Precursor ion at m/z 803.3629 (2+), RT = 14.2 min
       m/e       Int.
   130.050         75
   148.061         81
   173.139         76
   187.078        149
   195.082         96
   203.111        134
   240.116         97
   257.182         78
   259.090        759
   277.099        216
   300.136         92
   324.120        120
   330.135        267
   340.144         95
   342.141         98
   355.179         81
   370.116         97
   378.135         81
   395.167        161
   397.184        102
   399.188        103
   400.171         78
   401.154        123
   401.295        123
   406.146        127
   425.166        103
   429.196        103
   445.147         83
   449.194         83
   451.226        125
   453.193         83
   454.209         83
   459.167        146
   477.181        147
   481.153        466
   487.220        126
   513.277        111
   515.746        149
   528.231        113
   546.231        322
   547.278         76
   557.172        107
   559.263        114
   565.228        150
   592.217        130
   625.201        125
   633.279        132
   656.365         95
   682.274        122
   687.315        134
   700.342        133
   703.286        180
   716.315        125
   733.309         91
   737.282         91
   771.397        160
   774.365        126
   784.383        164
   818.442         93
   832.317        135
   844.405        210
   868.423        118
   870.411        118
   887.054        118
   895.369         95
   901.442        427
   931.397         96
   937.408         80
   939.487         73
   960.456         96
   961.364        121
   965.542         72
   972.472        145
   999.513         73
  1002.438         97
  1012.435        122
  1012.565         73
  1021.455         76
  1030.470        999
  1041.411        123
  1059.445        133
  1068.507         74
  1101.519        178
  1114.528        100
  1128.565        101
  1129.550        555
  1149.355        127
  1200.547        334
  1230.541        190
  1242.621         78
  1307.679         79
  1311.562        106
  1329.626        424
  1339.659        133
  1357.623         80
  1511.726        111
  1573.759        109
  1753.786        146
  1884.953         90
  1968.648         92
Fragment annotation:
  148.061 y1
  277.099 y2
  406.146 y3
  477.181 y4
  187.078 b2
  703.286 b7
  901.442 b9
  451.226 b9 2+
  1030.470 b10
  515.746 b10 2+
  1129.550 b11
  1200.547 b12
  1329.626 b13
  130.050 y1-H2O
  259.090 y2-H2O
  459.167 y4-H2O
  1128.565 y10-H2O
  557.172 b6-H2O
  1012.435 b10-H2O
  1311.562 b13-H2O
  330.135 AEE internal
  429.196 EVAE internal
Peptide matches:
- ADGSEDKVVEVAEEE (0.99)
Modified residues: none
Elemental formula: C65H104N16O31
Monoisotopic mass: 1604.7053 Da
Mass error: +3.7 ppm
From protein: Amyloid-beta precursor protein (APP, P05067)
Measured neutral mass: 1604.711 Da

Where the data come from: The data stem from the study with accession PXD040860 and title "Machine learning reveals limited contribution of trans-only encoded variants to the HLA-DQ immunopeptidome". Species: Homo sapiens. Recorded for this sample: run type: fraction series; strain: IHW09031; material: HLA-homozygous B lymphoblastoid cells; medium: RPMI with 15% fetal bovine serum and sodium pyruvate; extract: HLA-DQ-bound peptides (SPVL3 antibody affinity eluate); fraction: RP-HPLC fraction 18. These are peptides measured without any protease digest. Recorded on TripleTOF 5600.